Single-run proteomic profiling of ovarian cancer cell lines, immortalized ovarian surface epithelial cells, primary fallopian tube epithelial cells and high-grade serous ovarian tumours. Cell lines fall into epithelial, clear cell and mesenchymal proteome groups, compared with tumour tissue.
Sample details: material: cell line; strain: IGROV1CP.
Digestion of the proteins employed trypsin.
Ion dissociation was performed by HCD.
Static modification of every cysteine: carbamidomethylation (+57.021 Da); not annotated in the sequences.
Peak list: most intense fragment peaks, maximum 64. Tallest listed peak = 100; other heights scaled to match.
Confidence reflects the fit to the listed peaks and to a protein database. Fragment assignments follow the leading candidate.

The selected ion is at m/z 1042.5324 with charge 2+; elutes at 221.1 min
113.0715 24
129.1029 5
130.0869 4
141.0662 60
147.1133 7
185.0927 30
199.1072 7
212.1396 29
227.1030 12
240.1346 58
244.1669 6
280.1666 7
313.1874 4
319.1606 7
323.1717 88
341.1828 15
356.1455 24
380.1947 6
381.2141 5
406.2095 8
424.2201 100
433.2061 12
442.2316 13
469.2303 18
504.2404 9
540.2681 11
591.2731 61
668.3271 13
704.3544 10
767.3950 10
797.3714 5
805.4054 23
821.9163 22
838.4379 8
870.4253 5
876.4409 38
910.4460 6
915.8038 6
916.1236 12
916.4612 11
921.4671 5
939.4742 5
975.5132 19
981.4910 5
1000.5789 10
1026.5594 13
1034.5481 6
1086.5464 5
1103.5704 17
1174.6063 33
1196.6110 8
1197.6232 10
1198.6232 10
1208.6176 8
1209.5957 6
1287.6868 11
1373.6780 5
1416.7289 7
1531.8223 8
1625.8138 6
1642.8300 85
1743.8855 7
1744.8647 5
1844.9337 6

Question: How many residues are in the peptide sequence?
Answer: 20 residues.

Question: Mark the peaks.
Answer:
y1: 147.1133
y3: 319.1606
y4: 433.2061
y5: 504.2404
y6: 591.2731
y7: 704.3544
y8: 805.4054
y9: 876.4409
y10: 975.5132
y11: 1103.5704
y12: 1174.6063
y13: 1287.6868
y14: 1416.7289
y16: 1642.8300
y16++: 821.9163
y17: 1743.8855
y18: 1844.9337
b1: 141.0662
b2: 240.1346
b3: 341.1828
b4: 442.2316
b6: 668.3271
b7: 797.3714
b8: 910.4460
b9: 981.4910
b11: 1208.6176
y1-H2O: 129.1029
y1-NH3: 130.0869
y11-NH3: 1086.5464
y16-NH3: 1625.8138
b3-H2O: 323.1717
b4-H2O: 424.2201
a1: 113.0715
a2: 212.1396
a3: 313.1874
TP internal: 199.1072
PE internal: 227.1030
PEE internal: 356.1455
PEEI internal: 469.2303
PEEIA internal: 540.2681

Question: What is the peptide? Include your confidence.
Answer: [Carbamyl]-PVTTPEEIAQVATISANGDK
Confidence: 99%

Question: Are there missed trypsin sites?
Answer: It has none.

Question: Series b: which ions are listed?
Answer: b1, b2, b3, b4, b6, b7, b8, b9 and b11.